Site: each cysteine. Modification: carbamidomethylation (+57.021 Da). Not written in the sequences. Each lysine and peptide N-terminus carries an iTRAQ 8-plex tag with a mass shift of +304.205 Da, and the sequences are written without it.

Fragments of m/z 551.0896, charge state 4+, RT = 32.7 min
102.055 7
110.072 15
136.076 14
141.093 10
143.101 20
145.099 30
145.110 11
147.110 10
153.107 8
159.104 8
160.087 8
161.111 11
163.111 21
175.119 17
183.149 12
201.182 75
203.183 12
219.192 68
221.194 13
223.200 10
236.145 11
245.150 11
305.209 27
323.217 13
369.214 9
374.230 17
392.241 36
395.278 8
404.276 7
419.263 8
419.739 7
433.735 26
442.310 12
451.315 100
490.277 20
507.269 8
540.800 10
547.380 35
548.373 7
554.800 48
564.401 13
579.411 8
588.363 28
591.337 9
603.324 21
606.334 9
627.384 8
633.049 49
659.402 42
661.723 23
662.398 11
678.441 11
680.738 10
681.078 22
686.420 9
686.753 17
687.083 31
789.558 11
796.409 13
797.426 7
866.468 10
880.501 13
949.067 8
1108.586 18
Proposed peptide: RFEELEPIKK (firm, 99%)
Elemental formula: C80[13C]21H169N24[15N]3O26 | Calculated mass: 2200.3348 Da | Matched intensity: 28% | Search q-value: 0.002 | Source protein: Glutathione S-transferase (C7M84_002351, A0A423TR82) | Protein's organism: Penaeus vannamei | Observed mass: 2200.329 Da
Ion assignments: 102.055 = immonium E; 305.209 = tag ion; 369.214 = b3(2+); 433.735 = b4(2+); 442.310 = y2(2+); 451.315 = y1; 490.277 = b5(2+); 547.380 = y4(2+); 554.800 = b6(2+); 603.324 = b7(2+); 866.468 = b4; 1108.586 = b6

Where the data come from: The biological source of the sample is Penaeus vannamei. Sample details: material: hepatopancreas; treatment: white spot syndrome virus infection; time: 12 h post infection. Cleaved with trypsin. Run on Q Exactive HF.